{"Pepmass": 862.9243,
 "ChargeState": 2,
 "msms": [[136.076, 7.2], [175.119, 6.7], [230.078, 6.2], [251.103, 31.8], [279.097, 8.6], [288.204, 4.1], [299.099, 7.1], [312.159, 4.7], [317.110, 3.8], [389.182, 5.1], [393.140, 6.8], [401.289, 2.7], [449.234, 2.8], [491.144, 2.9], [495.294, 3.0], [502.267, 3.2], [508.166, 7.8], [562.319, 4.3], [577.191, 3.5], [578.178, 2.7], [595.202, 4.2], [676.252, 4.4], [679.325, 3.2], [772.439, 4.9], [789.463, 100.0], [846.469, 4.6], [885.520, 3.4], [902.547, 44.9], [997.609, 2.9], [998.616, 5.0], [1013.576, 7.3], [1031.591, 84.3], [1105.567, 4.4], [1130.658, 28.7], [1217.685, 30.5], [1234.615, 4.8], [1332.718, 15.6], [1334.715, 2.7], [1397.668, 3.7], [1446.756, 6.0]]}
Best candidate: DYNDSVELPYQLLR
Confidence: secure, 99%
Competing matches: -
Elemental formula: C77H117N19O26
Monoisotopic mass: 1723.8417 Da
Mass error: -4.4 ppm
Intensity explained: 91%
Bonds covered: 10 of 13
Neutral mass: 1723.834 Da
Fragment assignments:
y6 789.46
y8 1031.59
y7 902.55
a2 251.10
y10 1217.69
y9 1130.66
y11 1332.72
b2 279.10
b4 508.17
y8-H2O 1013.58
Y immonium 136.08
internal NDS-H2O 299.10
b3 393.14
y1 175.12
internal ND 230.08
y12 1446.76
internal PYQ 389.18
y6-NH3 772.44
b6-H2O 676.25
b5 595.20
y2 288.20
internal NDS 317.11
b5-H2O 577.19
y7-NH3 885.52
internal LPYQ 502.27
b4-NH3 491.14
b5-NH3 578.18
y3 401.29

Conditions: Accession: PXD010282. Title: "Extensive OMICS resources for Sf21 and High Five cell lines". The study covers Spodoptera frugiperda and Trichoplusia ni. The sample: strain: High Five; material: cells; extract: tryptic peptides, high pH reversed-phase prefractionated; method: MaxQuant Andromeda peak list, HCD FTMS. For digestion, trypsin was used. Fragments with a clear isotope pattern were recalculated as singly charged ions.